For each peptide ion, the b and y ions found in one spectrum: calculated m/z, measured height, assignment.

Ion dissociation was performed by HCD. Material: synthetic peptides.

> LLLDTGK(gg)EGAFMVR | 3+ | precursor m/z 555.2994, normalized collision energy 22
175.119 1 "y1"
227.175 24 "b2"
274.187 2 "y2"
276.652 2 "y4²⁺"
340.259 3 "b3"
405.228 4 "y3"
455.286 2 "b4"
492.772 2 "b8²⁺"
526.271 1 "y8²⁺"
552.296 9 "y4"
554.782 10 "y9²⁺"
556.334 1 "b5"
556.801 2 "b10²⁺"
605.306 9 "y10²⁺"
623.333 3 "y5"
662.819 20 "y11²⁺"
680.355 9 "y6"
719.361 100 "y12²⁺"
775.903 17 "y13²⁺"
809.397 5 "y7"

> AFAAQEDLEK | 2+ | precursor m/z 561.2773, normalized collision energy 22
147.113 6 "y1"
219.113 83 "b2"
276.155 4 "y2"
290.150 44 "b3"
361.187 15 "b4"
381.187 5 "y6²⁺"
389.239 3 "y3"
416.706 3 "y7²⁺"
452.225 27 "y8²⁺"
489.246 4 "b5"
504.266 6 "y4"
525.759 21 "y9²⁺"
618.288 2 "b6"
633.309 18 "y5"
733.315 1 "b7"
761.368 32 "y6"
832.405 50 "y7"
846.399 2 "b8"
903.442 100 "y8"
975.442 3 "b9"

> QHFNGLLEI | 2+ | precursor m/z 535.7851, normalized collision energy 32
132.102 64 "y1"
266.125 9 "b2"
413.193 12 "b3"
584.258 30 "b5"
697.342 100 "b6"
810.426 43 "b7"
939.468 11 "b8"

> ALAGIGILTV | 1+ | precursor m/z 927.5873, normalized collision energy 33
185.128 18 "b2"
219.134 17 "y2"
256.166 10 "b3"
313.187 82 "b4"
332.218 6 "y3"
426.271 22 "b5"
483.293 100 "b6"
596.377 29 "b7"
709.461 3 "b8"

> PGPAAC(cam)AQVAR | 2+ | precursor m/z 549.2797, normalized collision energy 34
155.081 19 "b2"
175.119 7 "y1"
246.156 5 "y2"
252.134 6 "b3"
323.171 13 "b4"
345.224 4 "y3"
352.679 1 "y6²⁺"
388.198 1 "y7²⁺"
394.208 11 "b5"
472.243 100 "y9²⁺"
473.283 6 "y4"
500.753 25 "y10²⁺"
544.320 16 "y5"
554.239 2 "b6"
704.351 33 "y6"
753.335 1 "b8"
775.388 40 "y7"
846.425 21 "y8"
943.478 12 "y9"
1000.499 21 "y10"

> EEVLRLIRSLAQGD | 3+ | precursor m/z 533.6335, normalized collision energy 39
134.045 100 "y1"
191.066 55 "y2"
259.092 11 "b2"
358.161 3 "b3"
505.311 6 "b8²⁺"
548.827 7 "b9²⁺"
564.828 3 "y10²⁺"
605.369 16 "b10²⁺"
621.370 7 "y11²⁺"
640.888 44 "b11²⁺"
670.904 17 "y12²⁺"
704.917 24 "b12²⁺"
733.428 5 "b13²⁺"
735.425 6 "y13²⁺"
853.514 4 "b7"

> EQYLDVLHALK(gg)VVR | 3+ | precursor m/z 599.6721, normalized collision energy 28
175.119 3 "y1"
258.108 10 "b2"
274.187 1 "y2"
373.256 3 "y3"
421.172 2 "b3"
468.791 14 "y7²⁺"
525.333 15 "y8²⁺"
574.867 22 "y9²⁺"
615.394 4 "y4"
632.380 100 "y10²⁺"
688.922 64 "y11²⁺"
728.478 5 "y5"
770.454 99 "y12²⁺"
799.515 10 "y6"
936.574 8 "y7"
1049.658 2 "y8"

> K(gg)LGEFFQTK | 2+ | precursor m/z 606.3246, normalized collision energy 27
147.113 4 "y1"
248.160 10 "y2"
356.229 22 "b2"
376.219 5 "y3"
413.251 3 "b3"
523.287 6 "y4"
542.293 5 "b4"
670.356 13 "y5"
689.362 5 "b5"
799.398 6 "y6"
836.430 5 "b6"
856.420 100 "y7"
964.489 7 "b7"
969.504 19 "y8"
1065.536 4 "b8"